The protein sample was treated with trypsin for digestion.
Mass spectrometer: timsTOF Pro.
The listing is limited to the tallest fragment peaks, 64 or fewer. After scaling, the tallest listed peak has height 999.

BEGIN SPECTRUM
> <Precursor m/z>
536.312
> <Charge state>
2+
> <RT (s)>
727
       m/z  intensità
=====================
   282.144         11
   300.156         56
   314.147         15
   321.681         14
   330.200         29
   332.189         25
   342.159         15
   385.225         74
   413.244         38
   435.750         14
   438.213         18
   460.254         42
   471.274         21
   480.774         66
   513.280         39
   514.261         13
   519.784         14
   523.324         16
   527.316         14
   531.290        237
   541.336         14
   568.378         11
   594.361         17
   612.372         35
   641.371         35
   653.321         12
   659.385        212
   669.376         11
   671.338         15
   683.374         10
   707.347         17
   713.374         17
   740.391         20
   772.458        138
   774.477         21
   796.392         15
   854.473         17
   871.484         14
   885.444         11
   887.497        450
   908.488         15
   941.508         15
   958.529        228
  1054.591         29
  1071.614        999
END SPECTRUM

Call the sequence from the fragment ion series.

The precursor appears at m/z 536.312 with charge 2+; its neutral mass is 1070.609 Da.

From a start of water plus a proton (19.018), the y ions read from the C-terminal end:
y ion 332.189: +313.171 = residues left unassigned
y ion 460.254: +128.065 = Q
y ion 531.290: +71.036 = A
y ion 659.385: +128.095 = K
y ion 772.458: +113.073 = L/I
y ion 887.497: +115.039 = D
y ion 958.529: +71.032 = A
MH+ - last y ion: 113.09 = L/I

Reading the b ions from the N-terminus, with a proton (1.007) as the start:
b ion 300.156: +299.149 = maybe L/I + W; order not shown
b ion 413.244: +113.088 = L/I
b ion 541.336: +128.092 = K
b ion 612.372: +71.036 = A
b ion 854.473: +242.101 = maybe N + Q; order not shown
MH+ minus water minus the last b ion: 199.13 = maybe A + K; order not shown

Joining the ladders at b 854.473 and y 332.189: 114.04 = N

From these steps alone: LADLKAQN[199.13]. Read L as L or I.

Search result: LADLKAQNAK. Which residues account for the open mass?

199.13 = AK (calculated 199.132)
The whole peptide comes to 1070.608 Da, against 1070.609 measured.

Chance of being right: 0.99
Peak labels:
m/z 332.189: y3
m/z 460.254: y4
m/z 531.290: y5
m/z 659.385: y6
m/z 330.200: y6++
m/z 772.458: y7
m/z 887.497: y8
m/z 958.529: y9
m/z 300.156: b3
m/z 413.244: b4
m/z 541.336: b5
m/z 612.372: b6
m/z 854.473: b8
m/z 514.261: y5-NH3
m/z 321.681: y6-NH3++
m/z 941.508: y9-NH3
m/z 282.144: b3-H2O
m/z 523.324: b5-H2O
m/z 594.361: b6-H2O
m/z 908.488: b9-NH3
m/z 527.316: prec-H2O++
m/z 1071.614: prec
m/z 314.147: AQN internal